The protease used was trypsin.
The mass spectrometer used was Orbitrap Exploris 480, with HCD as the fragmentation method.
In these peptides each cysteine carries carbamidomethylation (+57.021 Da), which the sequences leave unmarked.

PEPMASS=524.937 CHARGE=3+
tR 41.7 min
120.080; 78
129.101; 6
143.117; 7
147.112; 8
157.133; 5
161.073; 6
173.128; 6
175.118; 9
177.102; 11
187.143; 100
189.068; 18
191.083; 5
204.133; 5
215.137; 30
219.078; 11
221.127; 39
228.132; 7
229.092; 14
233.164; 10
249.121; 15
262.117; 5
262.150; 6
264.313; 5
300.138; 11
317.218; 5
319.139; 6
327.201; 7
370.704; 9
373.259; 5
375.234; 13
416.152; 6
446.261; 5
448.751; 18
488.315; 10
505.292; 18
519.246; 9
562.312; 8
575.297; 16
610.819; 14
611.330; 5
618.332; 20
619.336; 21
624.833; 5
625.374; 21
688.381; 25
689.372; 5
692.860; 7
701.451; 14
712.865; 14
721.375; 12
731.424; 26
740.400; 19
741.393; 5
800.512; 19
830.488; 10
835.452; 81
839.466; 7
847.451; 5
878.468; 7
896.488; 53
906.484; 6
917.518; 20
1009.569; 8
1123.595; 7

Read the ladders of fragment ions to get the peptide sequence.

The precursor has m/z 524.937 and charge 3+, which gives a neutral mass of 1571.789 Da.

y series from the C-terminal end, starting value H2O + H+ (19.018):
y1 175.118: +156.100 = R
y2 262.150: +87.032 = S
y3 375.234: +113.084 = L/I
y4 488.315: +113.081 = L/I
y5 625.374: +137.059 = H
y6 740.400: +115.026 = D
y7 839.466: +99.066 = V
y8 896.488: +57.022 = G
y9 1009.569: +113.081 = L/I
What remains between the final y ion and the whole peptide (MH+)? 563.23 = residues left unassigned

So far the sequence reads [563.23 Da]LGVDHLLSR, with masses in place of the unread parts. Read L as L or I.

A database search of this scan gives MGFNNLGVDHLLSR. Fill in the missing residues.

MGFNN accounts for the 563.23 gap (calc. 563.216).
Peptide mass: 1571.788 Da (calculated).

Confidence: near certain, 99%
Annotated peaks: 120.080: Imm-F | 161.073: a2 | 175.118: y1 | 189.068: b2 | 262.150: y2 | 319.139: int GFN | 370.704: y6^2+ | 375.234: y3 | 448.751: y8^2+ | 488.315: y4 | 505.292: y9^2+ | 562.312: y10^2+ | 610.819: y11-NH3^2+ | 619.336: y11^2+ | 625.374: y5 | 692.860: y12^2+ | 712.865: y13-NH3^2+ | 721.375: y13^2+ | 740.400: y6 | 839.466: y7 | 878.468: y8-H2O | 896.488: y8 | 1009.569: y9